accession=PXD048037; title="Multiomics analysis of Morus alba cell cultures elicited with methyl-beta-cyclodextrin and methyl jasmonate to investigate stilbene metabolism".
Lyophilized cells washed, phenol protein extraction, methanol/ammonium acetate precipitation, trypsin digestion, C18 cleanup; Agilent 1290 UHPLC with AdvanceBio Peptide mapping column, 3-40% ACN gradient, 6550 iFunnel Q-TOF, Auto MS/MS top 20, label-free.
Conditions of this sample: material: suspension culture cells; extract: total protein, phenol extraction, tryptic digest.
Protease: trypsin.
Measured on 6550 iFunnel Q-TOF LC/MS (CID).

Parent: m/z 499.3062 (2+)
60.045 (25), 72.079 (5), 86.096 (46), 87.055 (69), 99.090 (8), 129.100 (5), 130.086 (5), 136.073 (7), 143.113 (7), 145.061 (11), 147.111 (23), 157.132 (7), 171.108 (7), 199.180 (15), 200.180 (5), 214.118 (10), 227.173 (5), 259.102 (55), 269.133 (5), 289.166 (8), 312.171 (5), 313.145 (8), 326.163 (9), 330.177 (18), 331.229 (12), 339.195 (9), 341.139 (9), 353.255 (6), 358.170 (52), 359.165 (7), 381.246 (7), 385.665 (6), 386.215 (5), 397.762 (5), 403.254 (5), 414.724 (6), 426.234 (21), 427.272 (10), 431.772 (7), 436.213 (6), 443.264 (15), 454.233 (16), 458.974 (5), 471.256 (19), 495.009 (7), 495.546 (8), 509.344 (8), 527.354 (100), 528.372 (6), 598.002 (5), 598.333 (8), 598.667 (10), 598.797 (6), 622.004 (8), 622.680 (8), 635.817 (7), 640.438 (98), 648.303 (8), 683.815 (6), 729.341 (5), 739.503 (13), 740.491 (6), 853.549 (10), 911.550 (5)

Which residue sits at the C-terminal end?
Residue: lysine (K).

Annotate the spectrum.
147.111 = y1 | 331.229 = y3 | 527.354 = y5 | 640.438 = y6 | 739.503 = y7 | 853.549 = y8 | 427.272 = y8++ | 145.061 = b2 | 259.102 = b3 | 358.170 = b4 | 471.256 = b5 | 129.100 = y1-H2O | 130.086 = y1-NH3 | 341.139 = b4-NH3 | 454.233 = b5-NH3 | 60.045 = a1 | 330.177 = a4 | 214.118 = int NV | 381.246 = int LPVA | 72.079 = immonium V | 86.096 = immonium L/I | 87.055 = immonium N

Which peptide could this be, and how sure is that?
SGNVLPVALK, 0.99

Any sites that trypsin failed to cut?
No missed sites.

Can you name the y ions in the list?
y1, y3, y5, y6, y7 and y8.